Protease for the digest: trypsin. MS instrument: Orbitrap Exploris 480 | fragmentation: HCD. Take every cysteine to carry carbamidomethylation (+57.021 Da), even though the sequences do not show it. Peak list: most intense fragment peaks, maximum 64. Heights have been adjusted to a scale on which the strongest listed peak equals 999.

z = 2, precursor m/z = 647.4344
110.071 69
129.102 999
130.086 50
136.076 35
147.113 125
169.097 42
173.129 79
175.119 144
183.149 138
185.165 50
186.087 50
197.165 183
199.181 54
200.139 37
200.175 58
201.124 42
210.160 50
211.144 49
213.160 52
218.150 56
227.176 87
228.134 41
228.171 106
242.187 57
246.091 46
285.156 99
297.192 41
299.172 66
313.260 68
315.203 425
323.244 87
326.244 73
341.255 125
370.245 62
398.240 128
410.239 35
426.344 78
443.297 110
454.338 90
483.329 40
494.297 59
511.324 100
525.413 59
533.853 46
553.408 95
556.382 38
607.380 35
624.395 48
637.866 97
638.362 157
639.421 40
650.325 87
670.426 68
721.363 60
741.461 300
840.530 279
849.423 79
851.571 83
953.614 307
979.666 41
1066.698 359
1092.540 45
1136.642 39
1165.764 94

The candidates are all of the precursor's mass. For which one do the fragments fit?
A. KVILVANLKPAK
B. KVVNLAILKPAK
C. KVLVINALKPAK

Answer: A
b and y ions matched to peaks: 18 for A, 11 for B and 15 for C.

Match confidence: secure, 99%
Peaks accounted for: 129.10 y1-H2O+, 130.09 y1-NH3+, 147.11 y1+, 169.10 int PA, 185.17 int VI-CO, 186.09 int AN, 199.18 int IL-CO, 200.14 y2-H2O+, 200.18 a2+, 201.12 y2-NH3+, 210.16 b2-H2O+, 211.14 b2-NH3+, 213.16 int VI, 218.15 y2+, 227.18 int IL, 228.13 int NL, 228.17 b2+, 242.19 int LK, 285.16 int VAN, 297.19 y3-H2O+, 299.17 int ANL, 313.26 a3+, 315.20 y3+, 323.24 b3-H2O+, 326.24 int VIL, 341.26 b3+, 398.24 int LVAN, 426.34 a4+, 443.30 y4+, 454.34 b4+, 525.41 a5+, 533.85 y10++, 553.41 b5+, 556.38 y5+, 670.43 y6+, 741.46 y7+, 840.53 y8+, 851.57 b8+, 953.61 y9+, 979.67 b9+, 1066.70 y10+, 1165.76 y11+